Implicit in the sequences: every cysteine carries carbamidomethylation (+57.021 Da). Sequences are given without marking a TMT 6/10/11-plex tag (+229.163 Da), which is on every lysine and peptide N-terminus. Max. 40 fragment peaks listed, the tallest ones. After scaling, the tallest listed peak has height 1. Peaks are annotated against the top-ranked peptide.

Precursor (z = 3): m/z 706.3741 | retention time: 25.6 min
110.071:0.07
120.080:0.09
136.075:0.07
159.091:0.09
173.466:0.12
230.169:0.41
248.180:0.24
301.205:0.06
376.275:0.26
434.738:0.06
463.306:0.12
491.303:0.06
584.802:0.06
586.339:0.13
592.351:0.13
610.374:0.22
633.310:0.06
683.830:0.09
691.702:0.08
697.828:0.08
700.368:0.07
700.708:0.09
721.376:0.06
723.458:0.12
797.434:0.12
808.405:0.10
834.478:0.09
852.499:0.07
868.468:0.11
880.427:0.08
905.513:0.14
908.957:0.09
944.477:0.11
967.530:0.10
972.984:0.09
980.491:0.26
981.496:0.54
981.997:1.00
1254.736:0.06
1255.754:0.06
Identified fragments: 376.275 [y1], 463.306 [y2], 610.374 [y3], 723.458 [y4], 852.499 [y5], 967.530 [y6], 908.957 [y13++], 301.205 [b1], 721.376 [b5], 808.405 [b6], 633.310 [b9++], 697.828 [b10++], 700.368 [parent-H2O+++], 120.080 [imm(F)], 159.091 [imm(W)], 230.169 [intact tag], 700.708 [parent-H2O+++ 13C]
Candidates, best first:
  ASMTTSWRDEIFSK (prob. 99%)
Modified residues: only the fixed ones
Formula: C88[13C]8H151N21[15N]2O28S
Calculated monoisotopic mass: 2116.1029 Da
Bonds covered: 9 of 13
Organism: Chaetomium thermophilum
Neutral mass: 2116.100 Da
Residues the ladder does not order: S2-T5, W7-R8

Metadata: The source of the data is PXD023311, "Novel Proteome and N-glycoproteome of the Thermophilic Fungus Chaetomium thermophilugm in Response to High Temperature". Organism(s): Thermochaetoides thermophila. Sample details: strain: CGMCC 3.17990; material: mycelium; medium: CCM medium; time: 3 days growth; temperature: 30, 50 and 55 °C mixed in one TMT set; fraction: 14. Proteolytic enzyme: trypsin. Measured on Q Exactive Plus (HCD).